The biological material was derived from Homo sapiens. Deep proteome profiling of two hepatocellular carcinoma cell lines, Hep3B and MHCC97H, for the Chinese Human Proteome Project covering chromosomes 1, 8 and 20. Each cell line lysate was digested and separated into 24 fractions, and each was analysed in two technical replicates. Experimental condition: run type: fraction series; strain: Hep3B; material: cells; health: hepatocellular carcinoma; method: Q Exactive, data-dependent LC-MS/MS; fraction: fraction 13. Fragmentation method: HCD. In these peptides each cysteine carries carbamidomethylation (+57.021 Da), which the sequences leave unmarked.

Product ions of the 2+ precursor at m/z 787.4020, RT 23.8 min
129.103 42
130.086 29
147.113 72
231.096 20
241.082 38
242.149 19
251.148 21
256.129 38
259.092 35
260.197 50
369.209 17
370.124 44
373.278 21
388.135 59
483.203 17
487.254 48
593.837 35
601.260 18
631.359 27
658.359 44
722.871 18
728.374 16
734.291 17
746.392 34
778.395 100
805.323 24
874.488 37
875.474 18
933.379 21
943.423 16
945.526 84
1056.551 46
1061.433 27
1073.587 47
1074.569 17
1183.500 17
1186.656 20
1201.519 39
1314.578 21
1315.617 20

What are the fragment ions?
778.40 (precursor-H2O 2+) | 945.53 (y8) | 147.11 (y1) | 388.14 (b3) | 260.20 (y2) | 1073.59 (y9) | 1056.55 (y9-NH3) | 658.36 (y11 2+) | 370.12 (b3-H2O) | 129.10 (y1-H2O) | 1201.52 (b10) | 241.08 (b2-H2O) | 874.49 (y7) | 593.84 (y10 2+) | 259.09 (b2) | 746.39 (y6) | 130.09 (y1-NH3) | 631.36 (y5) | 373.28 (y3) | 231.10 (a2) | 1186.66 (y10) | 242.15 (internal LQ) | 601.26 (b10 2+) | 722.87 (y12 2+) | 483.20 (b4-H2O) | 1183.50 (b10-H2O) | 943.42 (b8) | 728.37 (y6-H2O)

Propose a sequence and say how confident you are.
1. EEELQAKDEELLK, probability 0.99

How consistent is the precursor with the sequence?
theoretical_mz=787.4014; error=+0.7 ppm.

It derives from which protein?
Myosin-10 (MYH10, P35580), residues 851 to 863.

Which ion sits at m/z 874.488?
Assignment for m/z 874.488: y7, i.e. the last 7 residues (KDEELLK), charge 1+.